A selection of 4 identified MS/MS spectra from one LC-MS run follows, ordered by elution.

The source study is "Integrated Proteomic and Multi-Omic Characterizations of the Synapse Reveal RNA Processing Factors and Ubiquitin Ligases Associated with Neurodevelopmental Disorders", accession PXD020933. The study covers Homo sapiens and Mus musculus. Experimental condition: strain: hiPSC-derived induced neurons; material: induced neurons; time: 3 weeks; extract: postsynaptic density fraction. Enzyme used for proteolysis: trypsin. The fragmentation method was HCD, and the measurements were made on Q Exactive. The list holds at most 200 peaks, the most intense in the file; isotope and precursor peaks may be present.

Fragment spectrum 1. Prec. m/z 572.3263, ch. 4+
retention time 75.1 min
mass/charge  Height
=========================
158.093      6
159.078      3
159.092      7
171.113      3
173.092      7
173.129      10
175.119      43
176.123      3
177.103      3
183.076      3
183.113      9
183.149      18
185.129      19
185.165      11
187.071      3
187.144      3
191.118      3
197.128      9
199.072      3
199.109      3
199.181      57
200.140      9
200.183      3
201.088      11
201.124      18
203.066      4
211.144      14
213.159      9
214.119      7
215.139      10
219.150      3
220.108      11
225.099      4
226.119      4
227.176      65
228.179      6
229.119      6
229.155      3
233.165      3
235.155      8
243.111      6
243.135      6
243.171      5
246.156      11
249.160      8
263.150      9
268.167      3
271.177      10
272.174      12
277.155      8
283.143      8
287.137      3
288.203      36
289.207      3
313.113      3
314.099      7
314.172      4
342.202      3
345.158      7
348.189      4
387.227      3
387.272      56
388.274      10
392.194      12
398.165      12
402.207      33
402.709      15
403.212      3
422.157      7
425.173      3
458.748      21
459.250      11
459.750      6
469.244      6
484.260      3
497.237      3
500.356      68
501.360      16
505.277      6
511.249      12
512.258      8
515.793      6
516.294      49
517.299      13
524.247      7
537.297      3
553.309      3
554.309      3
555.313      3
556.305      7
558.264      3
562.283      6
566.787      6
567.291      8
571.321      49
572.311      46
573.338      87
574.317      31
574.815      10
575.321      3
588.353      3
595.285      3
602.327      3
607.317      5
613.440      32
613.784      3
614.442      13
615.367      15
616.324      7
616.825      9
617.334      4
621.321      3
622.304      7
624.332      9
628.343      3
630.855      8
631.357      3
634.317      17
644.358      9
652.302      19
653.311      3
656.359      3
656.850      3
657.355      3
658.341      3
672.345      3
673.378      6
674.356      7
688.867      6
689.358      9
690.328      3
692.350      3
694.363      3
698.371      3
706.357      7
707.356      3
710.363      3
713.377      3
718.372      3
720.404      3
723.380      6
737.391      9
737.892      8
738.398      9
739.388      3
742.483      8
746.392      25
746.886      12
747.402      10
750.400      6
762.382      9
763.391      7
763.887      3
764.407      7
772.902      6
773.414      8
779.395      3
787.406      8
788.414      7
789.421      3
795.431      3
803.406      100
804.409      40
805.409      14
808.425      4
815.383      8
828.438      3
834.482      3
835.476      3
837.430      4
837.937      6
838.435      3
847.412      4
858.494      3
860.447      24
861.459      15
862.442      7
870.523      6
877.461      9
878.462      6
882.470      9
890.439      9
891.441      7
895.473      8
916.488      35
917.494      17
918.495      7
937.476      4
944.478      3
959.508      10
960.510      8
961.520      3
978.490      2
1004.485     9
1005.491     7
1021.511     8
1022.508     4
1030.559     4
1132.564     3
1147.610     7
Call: (+26.02)-VHELEQQNKVLEAELLVLR
How sure: 90%
Explained peaks:
158.093,y1-17
175.119,y1
176.123,y1 M+1
235.155,a2
263.150,b2
271.177,y2-17
288.203,y2
289.207,y2 M+1
314.172,int. LEA
342.202,int. VLE
387.272,y3
388.274,y3 M+1
392.194,b3
500.356,y4
501.360,y4 M+1
505.277,b4
566.787,b9^2+
567.291,b9^2+ M+1
607.317,b10-18^2+
613.440,y5
614.442,y5 M+1
616.324,b10^2+
616.825,b10^2+ M+1
634.317,b5
737.391,b12^2+
737.892,b12^2+ M+1
738.398,b12^2+ M+2
742.483,y6
762.382,b6
763.391,b6 M+1
772.902,b13^2+
837.430,b14^2+
837.937,b14^2+ M+1
838.435,b14^2+ M+2
862.442,a7
890.439,b7
891.441,b7 M+1
1004.485,b8
1005.491,b8 M+1

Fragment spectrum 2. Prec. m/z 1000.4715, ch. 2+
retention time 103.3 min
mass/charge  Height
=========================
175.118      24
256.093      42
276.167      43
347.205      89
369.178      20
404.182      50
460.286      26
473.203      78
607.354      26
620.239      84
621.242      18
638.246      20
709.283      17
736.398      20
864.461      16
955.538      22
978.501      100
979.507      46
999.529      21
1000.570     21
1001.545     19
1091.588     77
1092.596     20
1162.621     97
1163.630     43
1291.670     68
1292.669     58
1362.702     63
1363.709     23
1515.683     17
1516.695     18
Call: (+27.99)-LDFSM(+15.99)AEALNQEFLATR
How sure: 90%
Explained peaks:
175.118,y1
276.167,y2
347.205,y3
404.182,b3
460.286,y4
473.203,b4-18
607.354,y5
620.239,b5-18
621.242,b5-18 M+1
638.246,b5
709.283,b6
736.398,y6
864.461,y7
978.501,y8
979.507,y8 M+1
1091.588,y9
1092.596,y9 M+1
1162.621,y10
1163.630,y10 M+1
1291.670,y11
1292.669,y11 M+1
1362.702,y12
1363.709,y12 M+1

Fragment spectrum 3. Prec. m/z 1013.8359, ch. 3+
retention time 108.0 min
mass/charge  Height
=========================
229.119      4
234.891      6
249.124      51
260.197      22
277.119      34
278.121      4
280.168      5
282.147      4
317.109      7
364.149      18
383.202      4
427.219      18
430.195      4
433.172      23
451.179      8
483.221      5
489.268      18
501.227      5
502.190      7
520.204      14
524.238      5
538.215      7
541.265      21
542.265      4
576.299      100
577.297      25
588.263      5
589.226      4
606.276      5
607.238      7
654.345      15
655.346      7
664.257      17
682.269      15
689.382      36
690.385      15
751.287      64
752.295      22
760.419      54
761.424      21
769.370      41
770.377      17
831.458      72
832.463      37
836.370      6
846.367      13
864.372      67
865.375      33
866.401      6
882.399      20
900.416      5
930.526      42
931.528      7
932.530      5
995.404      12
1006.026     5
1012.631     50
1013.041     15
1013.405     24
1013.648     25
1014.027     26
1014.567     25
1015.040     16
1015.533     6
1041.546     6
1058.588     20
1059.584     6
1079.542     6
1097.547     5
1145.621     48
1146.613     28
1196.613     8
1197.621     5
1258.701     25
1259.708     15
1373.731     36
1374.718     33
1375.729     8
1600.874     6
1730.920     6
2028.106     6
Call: (+26.02)-SYSSSSGSLMPSLENLDLSQVAAISNDLK
How sure: 90%
Explained peaks:
229.119,int. LD
249.124,a2
260.197,y2
277.119,b2
278.121,b2 M+1
317.109,int. SND
364.149,b3
427.219,int. PSLE
430.195,int. ISND
433.172,b4-18
451.179,b4
489.268,y4
520.204,b5-18
538.215,b5
541.265,int. PSLEN
542.265,int. PSLEN M+1
576.299,y5
577.297,y5 M+1
607.238,b6-18
654.345,int. PSLENL
655.346,int. PSLENL M+1
664.257,b7-18
682.269,b7
689.382,y6
690.385,y6 M+1
751.287,b8-18
752.295,b8-18 M+1
760.419,y7
761.424,y7 M+1
831.458,y8
832.463,y8 M+1
864.372,b9-18
865.375,b9-18 M+1
930.526,y9
931.528,y9 M+1
932.530,y9 M+2
995.404,b10-18
1041.546,y10-17
1058.588,y10
1059.584,y10 M+1
1145.621,y11
1258.701,y12
1259.708,y12 M+1
1373.731,y13
1600.874,y15

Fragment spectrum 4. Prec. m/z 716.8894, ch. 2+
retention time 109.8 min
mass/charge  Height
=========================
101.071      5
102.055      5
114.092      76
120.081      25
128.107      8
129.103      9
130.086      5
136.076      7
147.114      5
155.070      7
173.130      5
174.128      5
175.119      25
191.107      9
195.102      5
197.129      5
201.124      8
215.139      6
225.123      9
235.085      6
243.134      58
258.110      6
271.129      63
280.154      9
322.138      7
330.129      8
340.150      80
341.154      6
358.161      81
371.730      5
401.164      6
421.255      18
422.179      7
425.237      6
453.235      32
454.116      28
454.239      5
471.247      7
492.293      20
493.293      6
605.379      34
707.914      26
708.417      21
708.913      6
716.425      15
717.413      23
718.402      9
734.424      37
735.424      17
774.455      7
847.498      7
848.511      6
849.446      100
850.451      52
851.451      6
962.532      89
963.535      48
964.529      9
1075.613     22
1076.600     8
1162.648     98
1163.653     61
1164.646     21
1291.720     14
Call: (+42.01)-VESLLDELAFVR
How sure: 85%
Explained peaks:
102.055,immonium E
114.092,a1
120.081,immonium F
173.130,int. SL-28
175.119,y1
201.124,int. SL
243.134,a2
271.129,b2
340.150,b3-18
341.154,b3-18 M+1
358.161,b3
421.255,y3
453.235,b4-18
454.239,b4-18 M+1
471.247,b4
492.293,y4
493.293,y4 M+1
605.379,y5
734.424,y6
735.424,y6 M+1
849.446,y7
850.451,y7 M+1
851.451,y7 M+2
962.532,y8
963.535,y8 M+1
1075.613,y9
1162.648,y10
1163.653,y10 M+1